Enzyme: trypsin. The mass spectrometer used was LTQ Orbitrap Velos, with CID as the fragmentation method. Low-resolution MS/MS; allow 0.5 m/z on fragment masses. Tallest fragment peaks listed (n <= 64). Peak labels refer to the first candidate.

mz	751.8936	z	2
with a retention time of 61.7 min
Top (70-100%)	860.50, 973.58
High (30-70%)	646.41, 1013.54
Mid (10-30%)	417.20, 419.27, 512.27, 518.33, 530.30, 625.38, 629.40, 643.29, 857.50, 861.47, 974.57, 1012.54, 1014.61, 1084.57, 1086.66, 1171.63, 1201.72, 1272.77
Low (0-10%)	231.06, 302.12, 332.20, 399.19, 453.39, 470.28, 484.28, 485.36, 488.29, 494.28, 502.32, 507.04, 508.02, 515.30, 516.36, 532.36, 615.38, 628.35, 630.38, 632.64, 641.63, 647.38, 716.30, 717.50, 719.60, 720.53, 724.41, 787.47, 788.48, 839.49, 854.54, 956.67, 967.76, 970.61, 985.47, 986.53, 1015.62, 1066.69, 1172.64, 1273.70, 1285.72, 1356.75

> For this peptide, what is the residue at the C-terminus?
That is lysine (K).

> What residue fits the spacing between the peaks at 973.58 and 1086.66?
With a residue mass of 113.08, leucine or isoleucine (L/I) matches the gap of 113.08.

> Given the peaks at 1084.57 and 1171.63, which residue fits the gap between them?
The distance between the peaks is 87.06, which fits the residue mass of serine (S), 87.03.

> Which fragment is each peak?
332.20  y3
419.27  y4
518.33  y5
646.41  y6
860.50  y8
973.58  y9
1086.66  y10
1201.72  y11
1272.77  y12
231.06  b2
302.12  b3
417.20  b4
530.30  b5
643.29  b6
857.50  b8
985.47  b9
1084.57  b10
1171.63  b11
1285.72  b12
1356.75  b13
628.35  y6-H2O
629.40  y6-NH3
399.19  b4-H2O
512.27  b5-H2O
625.38  b6-H2O
839.49  b8-H2O
1066.69  b10-H2O
502.32  a5
615.38  a6
630.38  y6-NH3 iso1
647.38  y6 iso1
861.47  y8 iso1
974.57  y9 iso1
986.53  b9 iso1
1172.64  b11 iso1
1273.70  y12 iso1

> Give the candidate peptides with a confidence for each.
TEADIIDVQVSNAK, fairly confident, 90%

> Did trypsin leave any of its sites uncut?
None.